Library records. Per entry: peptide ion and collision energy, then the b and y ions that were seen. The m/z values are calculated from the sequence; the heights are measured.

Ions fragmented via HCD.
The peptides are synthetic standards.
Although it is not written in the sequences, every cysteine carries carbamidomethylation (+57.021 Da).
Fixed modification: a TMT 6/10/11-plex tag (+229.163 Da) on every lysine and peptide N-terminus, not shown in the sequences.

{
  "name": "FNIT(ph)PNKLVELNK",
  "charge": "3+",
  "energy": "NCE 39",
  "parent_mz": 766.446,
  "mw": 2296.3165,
  "masses": [756.98, 491.28, 732.45, 377.24, 603.40, 490.32, 831.51, 376.28, 604.37, 651.43, 944.60, 708.45, 904.03, 1512.95],
  "heights": [100, 48, 33, 31, 27, 25, 25, 24, 20, 14, 11, 6, 3, 3],
  "annotation": ["y9++", "b2+", "y4+", "b1+", "y3+", "y2+", "y5+", "y1+", "b3+", "y7++", "y6+", "y8++", "y11++", "y9+"]
}

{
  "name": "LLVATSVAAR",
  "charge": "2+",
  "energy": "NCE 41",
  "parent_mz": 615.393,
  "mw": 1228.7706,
  "masses": [175.12, 343.25, 456.34, 555.41, 887.53, 626.44, 774.45, 675.38, 814.52, 727.49, 246.16, 604.34, 317.19, 416.26, 503.29, 913.59, 984.63],
  "heights": [100, 94, 73, 56, 45, 39, 38, 33, 32, 28, 12, 12, 11, 10, 10, 6, 5],
  "annotation": ["y1+", "b1+", "b2+", "b3+", "y9+", "b4+", "y8+", "y7+", "b6+", "b5+", "y2+", "y6+", "y3+", "y4+", "y5+", "b7+", "b8+"]
}

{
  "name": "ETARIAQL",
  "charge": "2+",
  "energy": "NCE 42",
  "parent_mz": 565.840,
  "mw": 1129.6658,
  "masses": [344.20, 460.26, 671.42, 531.30, 500.29, 436.26, 132.10, 260.16, 400.75, 600.38, 871.52, 444.28],
  "heights": [100, 93, 86, 53, 30, 28, 23, 16, 14, 7, 5, 2],
  "annotation": ["b4++", "b2+", "y6+", "b3+", "b7++", "b6++", "y1+", "y2+", "b5++", "y5+", "b6+", "y4+"]
}

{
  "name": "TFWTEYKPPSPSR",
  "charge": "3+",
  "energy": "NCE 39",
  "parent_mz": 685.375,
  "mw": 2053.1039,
  "masses": [640.34, 707.89, 175.12, 331.22, 478.29, 580.83, 664.37, 894.46, 543.29, 862.45, 359.20, 940.50, 765.41, 848.46, 499.30, 695.88, 788.92, 1057.52, 645.36, 320.67, 446.24, 997.60, 1160.66],
  "heights": [100, 57, 41, 39, 35, 22, 21, 20, 18, 17, 13, 12, 11, 11, 10, 10, 10, 10, 7, 6, 6, 6, 5],
  "annotation": ["y6+", "b7++", "y1+", "b1+", "b2+", "y8++", "b3+", "b5+", "y5+", "y12++", "y3+", "b12++", "b4+", "b10++", "y7++", "y10++", "y11++", "b6+", "y9++", "y6++", "y4+", "y7+", "y8+"]
}

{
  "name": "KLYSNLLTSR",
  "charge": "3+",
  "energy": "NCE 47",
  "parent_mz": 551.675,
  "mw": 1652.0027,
  "masses": [532.83, 175.12, 475.81, 432.29, 294.22, 350.76, 589.37, 262.15, 363.20, 587.43, 790.44, 953.51, 1066.59, 703.41, 1064.65, 700.51, 950.61],
  "heights": [100, 77, 47, 40, 38, 25, 19, 16, 15, 12, 12, 8, 7, 6, 5, 3, 3],
  "annotation": ["b5++", "y1+", "b4++", "b3++", "b1++", "b2++", "y5+", "y2+", "y3+", "b1+", "y7+", "y8+", "y9+", "y6+", "b5+", "b2+", "b4+"]
}

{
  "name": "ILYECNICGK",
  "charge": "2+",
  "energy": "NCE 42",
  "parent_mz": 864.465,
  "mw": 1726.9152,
  "masses": [343.25, 456.34, 593.33, 433.30, 619.40, 376.28, 748.44, 1022.52, 706.41, 908.47, 820.45, 980.49, 1109.53, 1272.59, 1135.60, 1385.68],
  "heights": [100, 55, 30, 26, 17, 16, 13, 9, 7, 7, 4, 4, 2, 2, 1, 1],
  "annotation": ["b1+", "b2+", "y3+", "y2+", "b3+", "y1+", "b4+", "b6+", "y4+", "b5+", "y5+", "y6+", "y7+", "y8+", "b7+", "y9+"]
}

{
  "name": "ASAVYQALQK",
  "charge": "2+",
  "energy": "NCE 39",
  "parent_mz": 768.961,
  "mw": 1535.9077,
  "masses": [558.34, 459.28, 376.28, 849.47, 504.33, 688.46, 388.24, 920.50, 301.21, 721.41, 979.58, 617.42, 816.51, 1033.59, 1236.71, 1078.65, 1149.68, 1161.65],
  "heights": [100, 92, 69, 57, 49, 48, 47, 47, 45, 45, 43, 39, 28, 25, 16, 13, 10, 10],
  "annotation": ["b4+", "b3+", "y1+", "b6+", "y2+", "y4+", "b2+", "b7+", "b1+", "b5+", "y6+", "y3+", "y5+", "b8+", "y9+", "y7+", "y8+", "b9+"]
}

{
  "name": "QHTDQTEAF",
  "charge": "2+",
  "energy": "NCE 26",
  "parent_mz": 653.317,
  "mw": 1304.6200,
  "masses": [570.78, 535.26, 470.74, 420.21, 839.42, 711.36, 940.47, 1069.51, 166.09, 356.18, 596.34, 237.12, 467.21, 495.29],
  "heights": [100, 97, 20, 15, 12, 10, 8, 8, 6, 5, 5, 4, 4, 3],
  "annotation": ["b8++", "b7++", "b6++", "b5++", "b5+", "b4+", "b6+", "b7+", "y1+", "b4++", "b3+", "y2+", "y4+", "b2+"]
}

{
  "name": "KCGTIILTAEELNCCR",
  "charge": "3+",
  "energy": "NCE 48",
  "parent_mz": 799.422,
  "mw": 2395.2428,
  "masses": [453.27, 509.81, 402.74, 175.12, 566.35, 587.43, 905.53, 722.31, 374.23, 335.15, 495.18, 851.35, 622.89, 804.48, 609.22, 1018.61, 1051.43, 294.22, 1152.48, 673.42, 1265.56],
  "heights": [100, 52, 30, 27, 25, 22, 15, 14, 11, 9, 9, 8, 7, 7, 6, 5, 5, 4, 4, 3, 2],
  "annotation": ["b4++", "b5++", "b3++", "y1+", "b6++", "b1+", "b4+", "y5+", "b2++", "y2+", "y3+", "y6+", "b7++", "b3+", "y4+", "b5+", "y8+", "b1++", "y9+", "b8++", "y10+"]
}

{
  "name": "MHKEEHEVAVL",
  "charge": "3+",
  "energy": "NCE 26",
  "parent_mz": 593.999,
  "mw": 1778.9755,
  "masses": [775.41, 690.36, 739.89, 625.84, 231.17, 492.79, 824.95, 557.31, 132.10],
  "heights": [100, 50, 39, 28, 17, 17, 17, 11, 6],
  "annotation": ["b9++", "b7++", "b8++", "b6++", "y2+", "b4++", "b10++", "b5++", "y1+"]
}